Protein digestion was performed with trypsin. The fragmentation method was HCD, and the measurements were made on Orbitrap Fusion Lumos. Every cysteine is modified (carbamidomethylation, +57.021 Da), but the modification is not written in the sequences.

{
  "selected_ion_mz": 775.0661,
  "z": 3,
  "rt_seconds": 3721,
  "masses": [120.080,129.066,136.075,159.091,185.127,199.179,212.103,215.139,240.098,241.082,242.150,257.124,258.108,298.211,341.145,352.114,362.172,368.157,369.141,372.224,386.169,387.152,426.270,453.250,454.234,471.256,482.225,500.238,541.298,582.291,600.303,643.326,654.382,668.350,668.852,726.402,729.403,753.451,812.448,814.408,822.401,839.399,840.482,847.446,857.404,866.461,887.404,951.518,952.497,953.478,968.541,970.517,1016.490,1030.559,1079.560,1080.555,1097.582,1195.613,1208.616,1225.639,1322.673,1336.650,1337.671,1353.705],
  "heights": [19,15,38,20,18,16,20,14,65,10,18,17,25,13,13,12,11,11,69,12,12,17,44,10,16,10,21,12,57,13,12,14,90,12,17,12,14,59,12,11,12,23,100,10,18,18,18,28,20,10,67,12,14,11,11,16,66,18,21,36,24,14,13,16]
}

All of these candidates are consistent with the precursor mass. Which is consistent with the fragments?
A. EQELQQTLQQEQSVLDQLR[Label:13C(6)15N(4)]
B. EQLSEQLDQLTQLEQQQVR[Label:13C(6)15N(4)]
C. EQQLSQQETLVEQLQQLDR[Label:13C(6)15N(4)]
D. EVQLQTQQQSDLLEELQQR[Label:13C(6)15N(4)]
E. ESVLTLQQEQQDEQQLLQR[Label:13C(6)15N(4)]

A.

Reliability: 0.99
Annotation:
mz,ion
185.13,y1
215.14,internal TL
240.10,b2-H2O
241.08,b2-NH3
242.15,internal LQ
257.12,internal QQ
258.11,b2
298.21,y2
368.16,internal QQE-H2O
369.14,b3-H2O
386.17,internal QQE
387.15,b3
426.27,y3
471.26,internal LQQT
482.23,b4-H2O
500.24,b4
541.30,y4
654.38,y5
668.35,y11-H2O(2+)
668.85,y11-H2O(2+)+i
753.45,y6
839.40,b7-H2O
840.48,y7
857.40,b7
951.52,y8-NH3
968.54,y8
1080.56,y9-NH3
1097.58,y9
1208.62,y10-NH3
1225.64,y10
1353.71,y11